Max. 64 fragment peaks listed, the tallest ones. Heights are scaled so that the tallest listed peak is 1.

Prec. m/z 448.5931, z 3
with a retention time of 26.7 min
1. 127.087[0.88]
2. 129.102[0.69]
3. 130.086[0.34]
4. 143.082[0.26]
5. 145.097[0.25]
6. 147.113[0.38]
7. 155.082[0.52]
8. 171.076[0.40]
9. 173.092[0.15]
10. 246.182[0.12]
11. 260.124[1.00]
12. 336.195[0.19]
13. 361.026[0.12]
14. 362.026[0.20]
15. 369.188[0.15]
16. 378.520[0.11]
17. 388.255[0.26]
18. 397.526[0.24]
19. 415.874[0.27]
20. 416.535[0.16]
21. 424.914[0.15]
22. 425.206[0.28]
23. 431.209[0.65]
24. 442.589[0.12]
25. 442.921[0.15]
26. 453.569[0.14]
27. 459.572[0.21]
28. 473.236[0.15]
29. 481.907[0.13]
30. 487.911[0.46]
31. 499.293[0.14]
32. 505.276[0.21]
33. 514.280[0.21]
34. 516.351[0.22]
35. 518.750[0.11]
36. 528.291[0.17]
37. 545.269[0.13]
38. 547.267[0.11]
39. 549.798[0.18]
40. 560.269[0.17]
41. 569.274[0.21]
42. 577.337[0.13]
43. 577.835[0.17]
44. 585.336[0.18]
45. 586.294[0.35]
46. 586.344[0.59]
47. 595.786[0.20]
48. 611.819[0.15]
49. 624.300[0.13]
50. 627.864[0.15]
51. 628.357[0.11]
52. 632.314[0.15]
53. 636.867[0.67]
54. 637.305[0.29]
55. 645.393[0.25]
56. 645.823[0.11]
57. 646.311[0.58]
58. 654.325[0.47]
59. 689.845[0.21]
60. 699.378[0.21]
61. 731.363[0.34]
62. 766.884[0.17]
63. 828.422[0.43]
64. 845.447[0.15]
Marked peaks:
- y1 +K, 147.11
- y2 +V, 246.18
- y4 +AA, 388.26
- y5 +K, 516.35
- y6 +E, 645.39
- y10++, 586.34
- y11++ +T, 636.87
- y11+++, 424.91
- b2 +AT, 173.09
- b5 +QRE, 586.29
- b6 +I, 699.38
- b7 +E, 828.42
- b9++ +KA, 514.28
- b10++ +A, 549.80
- y1-H2O, 129.10
- y1-NH3, 130.09
- y10-H2O++, 577.34
- y10-NH3++, 577.84
- y11-H2O++, 627.86
- b2-H2O, 155.08
- b9-H2O++, 505.28
- a2, 145.10
- precursor-H2O+++, 442.59
- precursor-NH3+++, 442.92
Call: ATQREIEKAAVK - 99%
Intensity explained: 40% | Bond coverage: 9 of 11 | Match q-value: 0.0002 | From protein: F-BAR domain only protein 2 (FCHO2, Q0JRZ9) | Location: 158-169 | Protein's organism: Homo sapiens | Measured neutral mass: 1342.757 Da | Stretches of unproven order: Q3-E5

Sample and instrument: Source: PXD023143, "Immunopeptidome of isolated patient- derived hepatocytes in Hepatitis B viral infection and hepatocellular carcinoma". Derived from Homo sapiens. Recorded for this sample: extract: HLA-I bound peptides (immunoprecipitation). Digestion: none; peptides measured without protease treatment. Which instrument and fragmentation? Orbitrap Fusion Lumos and HCD.